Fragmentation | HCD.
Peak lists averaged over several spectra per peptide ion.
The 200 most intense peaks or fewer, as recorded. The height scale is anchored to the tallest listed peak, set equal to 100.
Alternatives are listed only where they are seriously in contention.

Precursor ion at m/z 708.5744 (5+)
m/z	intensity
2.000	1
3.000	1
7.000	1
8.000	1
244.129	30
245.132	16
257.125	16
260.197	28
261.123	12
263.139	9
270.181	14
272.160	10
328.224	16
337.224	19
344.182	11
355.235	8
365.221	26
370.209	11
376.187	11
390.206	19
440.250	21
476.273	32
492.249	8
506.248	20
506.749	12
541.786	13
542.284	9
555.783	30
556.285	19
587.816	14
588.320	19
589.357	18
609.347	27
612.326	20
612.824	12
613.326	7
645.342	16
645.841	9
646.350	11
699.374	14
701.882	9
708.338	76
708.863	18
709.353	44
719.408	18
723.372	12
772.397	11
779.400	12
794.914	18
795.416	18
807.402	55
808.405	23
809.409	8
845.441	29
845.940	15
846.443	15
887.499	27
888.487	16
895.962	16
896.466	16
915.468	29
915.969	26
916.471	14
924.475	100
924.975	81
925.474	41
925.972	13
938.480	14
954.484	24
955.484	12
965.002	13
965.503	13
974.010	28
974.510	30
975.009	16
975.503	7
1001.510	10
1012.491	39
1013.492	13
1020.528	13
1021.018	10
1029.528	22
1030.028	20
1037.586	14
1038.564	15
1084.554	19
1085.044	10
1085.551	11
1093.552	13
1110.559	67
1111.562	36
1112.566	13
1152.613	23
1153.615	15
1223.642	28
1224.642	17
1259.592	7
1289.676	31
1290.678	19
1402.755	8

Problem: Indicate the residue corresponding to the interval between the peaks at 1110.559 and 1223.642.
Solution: The residue mass of leucine or isoleucine (L/I) is 113.084, which matches the gap of 113.083.

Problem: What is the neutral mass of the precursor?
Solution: The value is 3537.836 Da, the product of (m/z − 1.00728) and 5.

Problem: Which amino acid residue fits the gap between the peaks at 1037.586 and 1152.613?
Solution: Subtraction gives 115.027, which matches the residue mass of aspartate (D) (115.027).

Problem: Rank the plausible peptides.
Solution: VLDHQDVFGVLLQQVGTTGEIHDYTALISELK - near certain

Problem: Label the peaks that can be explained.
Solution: 257.125 internal-QQ | 260.197 y2 | 270.181 internal-GVL | 355.235 internal-LLQ | 370.209 internal-LQQ | 476.273 y4 | 506.248 b9^2+ | 506.749 b9^2+ isotope | 555.783 b10^2+ | 556.285 b10^2+ isotope | 589.357 y5 | 612.326 b11^2+ | 612.824 b11^2+ isotope | 613.326 b11^2+ 2nd isotope | 645.342 y11^2+ | 645.841 y11^2+ isotope | 646.350 y11^2+ 2nd isotope | 701.882 y12^2+ | 779.400 a7 | 794.914 y14^2+ | 795.416 y14^2+ isotope | 807.402 b7 | 808.405 b7 isotope | 809.409 b7 2nd isotope | 845.441 y15^2+ | 845.940 y15^2+ isotope | 846.443 y15^2+ 2nd isotope | 895.962 y16^2+ | 896.466 y16^2+ isotope | 915.468 y17-18^2+ | 915.969 y17-18^2+ isotope | 916.471 y17-18^2+ 2nd isotope | 924.475 y17^2+ | 924.975 y17^2+ isotope | 925.474 y17^2+ 2nd isotope | 925.972 y17^2+ 3rd isotope | 965.002 y18-18^2+ | 965.503 y18-18^2+ isotope | 974.010 y18^2+ | 974.510 y18^2+ isotope | 975.009 y18^2+ 2nd isotope | 975.503 y18^2+ 3rd isotope | 1029.528 y19-17^2+ | 1030.028 y19-17^2+ isotope | 1037.586 y9 | 1110.559 b10 | 1111.562 b10 isotope | 1112.566 b10 2nd isotope | 1152.613 y10 | 1153.615 y10 isotope | 1223.642 b11 | 1224.642 b11 isotope | 1289.676 y11 | 1290.678 y11 isotope | 1402.755 y12

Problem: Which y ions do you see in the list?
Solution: y2, y4, y5, y9, y10, y11, y12, y14, y15, y16, y17 and y18.

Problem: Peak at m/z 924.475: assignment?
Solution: m/z 924.475 = y17^2+; the last 17 residues (GTTGEIHDYTALISELK), charge 2+.